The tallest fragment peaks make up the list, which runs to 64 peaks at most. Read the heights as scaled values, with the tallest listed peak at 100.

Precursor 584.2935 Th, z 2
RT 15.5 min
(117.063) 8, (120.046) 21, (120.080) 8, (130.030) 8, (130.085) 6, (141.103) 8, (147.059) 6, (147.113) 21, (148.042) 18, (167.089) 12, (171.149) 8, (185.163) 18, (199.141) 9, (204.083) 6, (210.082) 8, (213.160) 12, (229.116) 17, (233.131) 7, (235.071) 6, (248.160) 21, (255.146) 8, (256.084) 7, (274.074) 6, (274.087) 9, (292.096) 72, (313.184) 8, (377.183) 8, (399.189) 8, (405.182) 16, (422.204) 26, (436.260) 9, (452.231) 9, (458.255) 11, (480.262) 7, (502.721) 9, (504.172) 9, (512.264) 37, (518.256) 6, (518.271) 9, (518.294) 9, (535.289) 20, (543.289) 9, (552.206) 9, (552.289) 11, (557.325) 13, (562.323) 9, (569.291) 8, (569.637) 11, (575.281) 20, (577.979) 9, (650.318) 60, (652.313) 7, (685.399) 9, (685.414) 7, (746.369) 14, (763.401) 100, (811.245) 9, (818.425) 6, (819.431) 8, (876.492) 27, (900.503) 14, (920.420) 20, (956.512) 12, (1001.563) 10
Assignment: GSM[Oxidation]ILDIC[Propionamide]TK, probable, 90%
Modifications: oxidation on M3 and propionamide on C8 | Formula: C48H86N12O17S2 | Calculated monoisotopic mass: 1166.5675 Da | Bonds covered: 8 of 9 | Protein match: Complement C3 (C3, Q2UVX4)
What each peak is:
(117.063) 8 ?, (120.046) 21 ?, (120.080) 8 ?, (130.030) 8 ?, (130.085) 6 y1-NH3+, (141.103) 8 ?, (147.059) 6 ?, (147.113) 21 y1+, (148.042) 18 ?, (167.089) 12 ?, (171.149) 8 ?, (185.163) 18 ?, (199.141) 9 ?, (204.083) 6 ?, (210.082) 8 ?, (213.160) 12 ?, (229.116) 17 int. LD, (233.131) 7 ?, (235.071) 6 ?, (248.160) 21 y2+, (255.146) 8 ?, (256.084) 7 ?, (274.074) 6 ?, (274.087) 9 b3-H2O+, (292.096) 72 b3+, (313.184) 8 ?, (377.183) 8 a4+, (399.189) 8 ?, (405.182) 16 b4+, (422.204) 26 y3+, (436.260) 9 ?, (452.231) 9 ?, (458.255) 11 ?, (480.262) 7 y8-CH4SO++, (502.721) 9 ?, (504.172) 9 ?, (512.264) 37 y8++, (518.256) 6 ?, (518.271) 9 b5+, (518.294) 9 ?, (535.289) 20 y4+, (543.289) 9 ?, (552.206) 9 ?, (552.289) 11 precursor-CH4SO++, (557.325) 13 ?, (562.323) 9 ?, (569.291) 8 b6-CH4SO+, (569.637) 11 ?, (575.281) 20 precursor-H2O++, (577.979) 9 ?, (650.318) 60 y5+, (652.313) 7 ?, (685.399) 9 ?, (685.414) 7 ?, (746.369) 14 b7+, (763.401) 100 y6+, (811.245) 9 ?, (818.425) 6 ?, (819.431) 8 ?, (876.492) 27 y7+, (900.503) 14 ?, (920.420) 20 b8+, (956.512) 12 ?, (1001.563) 10 ?

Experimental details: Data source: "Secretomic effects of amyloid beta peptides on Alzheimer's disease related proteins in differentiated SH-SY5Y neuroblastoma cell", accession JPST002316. The biological material was derived from Homo sapiens. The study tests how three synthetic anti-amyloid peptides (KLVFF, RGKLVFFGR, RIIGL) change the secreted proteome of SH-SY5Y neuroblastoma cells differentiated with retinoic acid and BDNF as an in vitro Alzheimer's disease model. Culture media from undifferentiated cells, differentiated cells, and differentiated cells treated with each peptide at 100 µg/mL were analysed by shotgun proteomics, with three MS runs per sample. Experimental condition: strain: SH-SY5Y; material: culture medium (secretome); differentiation: retinoic acid and BDNF; dose: 100 µg/mL; medium: DMEM with 10% FBS; method: nanoLC ZenoTOF 7600 DDA. Digested with trypsin. Ions fragmented via HCD.